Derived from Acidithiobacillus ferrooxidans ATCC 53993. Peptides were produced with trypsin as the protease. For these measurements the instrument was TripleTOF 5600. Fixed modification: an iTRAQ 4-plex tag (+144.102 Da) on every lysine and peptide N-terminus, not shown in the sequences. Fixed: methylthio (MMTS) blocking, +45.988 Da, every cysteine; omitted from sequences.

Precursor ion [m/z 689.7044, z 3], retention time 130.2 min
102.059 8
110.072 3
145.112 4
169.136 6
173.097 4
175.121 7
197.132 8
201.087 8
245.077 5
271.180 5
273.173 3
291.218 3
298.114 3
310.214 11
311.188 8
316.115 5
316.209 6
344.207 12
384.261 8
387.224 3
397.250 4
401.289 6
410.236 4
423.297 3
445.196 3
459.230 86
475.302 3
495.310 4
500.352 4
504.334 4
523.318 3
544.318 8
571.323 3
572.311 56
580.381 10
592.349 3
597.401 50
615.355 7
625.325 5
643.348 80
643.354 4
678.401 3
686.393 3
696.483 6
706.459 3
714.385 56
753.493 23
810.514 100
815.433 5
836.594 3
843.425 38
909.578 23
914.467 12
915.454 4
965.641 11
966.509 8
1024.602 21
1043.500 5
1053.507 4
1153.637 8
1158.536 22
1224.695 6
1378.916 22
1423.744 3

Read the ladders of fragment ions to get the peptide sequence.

At charge 3+, a precursor m/z of 689.7044 gives a neutral mass of 2066.091 Da.

From a start of water plus a proton (19.018), the y ions read from the C-terminal end:
y1 175.121: +156.103 = R
y3 401.289: +226.168 = possibly L/I + L/I
y4 500.352: +99.063 = V
y5 597.401: +97.049 = P
y6 696.483: +99.082 = V
y7 753.493: +57.010 = G
y8 810.514: +57.021 = G
y9 909.578: +99.064 = V
y10 1024.602: +115.024 = D
y11 1153.637: +129.035 = E
Step from the final y ion to the whole peptide (MH+): 913.46 = residues not identified by this step

From a start of one proton (1.007), the b ions read from the N-terminal end:
b 273.173: +272.166 = tentatively Q, or A + G, after taking off the terminal +144.10, order unknown
b 344.207: +71.034 = A
b 459.230: +115.023 = D
b 572.311: +113.081 = L/I
b 643.354: +71.043 = A
b 714.385: +71.031 = A
b 843.425: +129.040 = E
b 914.467: +71.042 = A
b 1043.500: +129.033 = E
b 1158.536: +115.036 = D

Sequence with mass gaps: [272.166]ADLAAEAEDVGGVPV[226.168]R. L stands for leucine or isoleucine, which have the same mass.

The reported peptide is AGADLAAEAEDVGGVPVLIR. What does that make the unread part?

272.166 = (+144.10)-AG (calculated 272.161)
226.168 = LI (calculated 226.168)
Calculated mass 2066.113 Da; observed 2066.091 Da.

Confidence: high
Annotated peaks:
| m/z | ion |
|---|---|
| 175.121 | y1 |
| 201.087 | int(AE) |
| 245.077 | int(ED) |
| 271.180 | y2-NH3 |
| 273.173 | b2 |
| 316.209 | a3 |
| 344.207 | b3 |
| 384.261 | y3-NH3 |
| 397.250 | y8-NH3++ |
| 401.289 | y3 |
| 423.297 | int(PVLI) |
| 459.230 | b4 |
| 500.352 | y4 |
| 544.318 | a5 |
| 572.311 | b5 |
| 580.381 | y5-NH3 |
| 597.401 | y5 |
| 615.355 | a6 |
| 643.354 | b6 |
| 686.393 | a7 |
| 696.483 | y6 |
| 714.385 | b7 |
| 753.493 | y7 |
| 810.514 | y8 |
| 815.433 | a8 |
| 843.425 | b8 |
| 909.578 | y9 |
| 914.467 | b9 |
| 1024.602 | y10 |
| 1043.500 | b10 |
| 1153.637 | y11 |
| 1158.536 | b11 |
| 1224.695 | y12 |